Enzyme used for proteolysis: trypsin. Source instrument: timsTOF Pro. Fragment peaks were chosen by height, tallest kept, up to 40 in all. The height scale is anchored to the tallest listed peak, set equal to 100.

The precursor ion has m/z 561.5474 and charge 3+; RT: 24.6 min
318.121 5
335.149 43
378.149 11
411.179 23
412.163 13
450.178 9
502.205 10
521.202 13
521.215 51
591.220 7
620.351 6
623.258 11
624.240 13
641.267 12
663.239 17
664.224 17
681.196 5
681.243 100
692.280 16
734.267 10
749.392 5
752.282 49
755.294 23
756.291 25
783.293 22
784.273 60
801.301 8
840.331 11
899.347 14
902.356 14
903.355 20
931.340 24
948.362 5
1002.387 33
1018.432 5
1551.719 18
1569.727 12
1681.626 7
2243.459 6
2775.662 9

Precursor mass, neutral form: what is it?
1681.620 Da [(m/z − 1.00728) × 3].

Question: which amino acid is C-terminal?
Arginine (R)

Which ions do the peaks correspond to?
y2 = 335.149, y3 = 450.178, y4 = 521.215, y5 = 681.243, y6 = 752.282, y7 = 899.347, b3 = 412.163, b5 = 624.240, b6 = 784.273, b7 = 931.340, b8 = 1002.387, y2-NH3 = 318.121, y5-H2O = 663.239, y5-NH3 = 664.224, y6-H2O = 734.267, internal PDC(cam)FA = 591.220

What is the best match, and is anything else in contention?
(pyro)-QYHPDC(cam)FAC(cam)ADC(cam)R
Match confidence: 99%
Competing matches: none in contention